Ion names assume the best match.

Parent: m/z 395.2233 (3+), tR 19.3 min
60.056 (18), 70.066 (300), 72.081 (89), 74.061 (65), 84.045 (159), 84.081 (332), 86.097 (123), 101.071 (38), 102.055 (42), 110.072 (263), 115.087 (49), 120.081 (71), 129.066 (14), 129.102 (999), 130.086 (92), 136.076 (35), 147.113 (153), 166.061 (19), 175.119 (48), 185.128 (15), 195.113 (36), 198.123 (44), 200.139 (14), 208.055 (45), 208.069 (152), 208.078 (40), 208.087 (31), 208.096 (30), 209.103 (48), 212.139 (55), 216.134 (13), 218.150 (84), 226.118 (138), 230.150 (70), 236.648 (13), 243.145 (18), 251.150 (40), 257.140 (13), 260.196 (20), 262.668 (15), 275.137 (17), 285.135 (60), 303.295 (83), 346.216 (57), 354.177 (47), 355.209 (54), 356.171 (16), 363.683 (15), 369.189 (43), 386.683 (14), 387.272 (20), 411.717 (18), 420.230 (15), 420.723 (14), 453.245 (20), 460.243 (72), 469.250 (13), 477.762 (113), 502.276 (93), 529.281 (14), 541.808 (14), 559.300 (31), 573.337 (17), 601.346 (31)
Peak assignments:
147.113,y1
74.061,y1 2+
218.150,y2
355.209,y3
502.276,y4
601.346,y5
477.762,y8 2+
541.808,y9 2+
230.150,b2
129.102,y1-H2O
130.086,y1-NH3
200.139,y2-H2O
420.723,y7-NH3 2+
469.250,y8-NH3 2+
212.139,b2-H2O
354.177,internal PQQ
356.171,internal FHA
453.245,internal PQQV
70.066,P immonium
72.081,V immonium
84.045,Q-NH3 immonium
84.081,K-NH3 immonium
101.071,Q immonium
110.072,H immonium
120.081,F immonium
Leading candidate: TKPQQVFHAK
How sure: very strong
Runners-up: none
Mods: none
Formula: C54H86N16O14
Precursor error: -2.4 ppm
Explained intensity: 68%
Cleavages seen: 7 of 9
From protein: Retinoic acid-induced protein 1 (Rai1, Q61818)
Position in protein: 1133-1142

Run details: Organism: Mus musculus. Experimental condition: strain: TSGFP trophoblast stem cell line; material: trophoblast stem cells; genotype: Tbl1x-3xFlag overexpression; treatment: PD0325901; dose: 3 µM; extract: anti-FLAG co-immunoprecipitation of nuclear extract, on-bead digest; method: Q Exactive HF. For digestion, trypsin was used. Note that fragmentation was by HCD.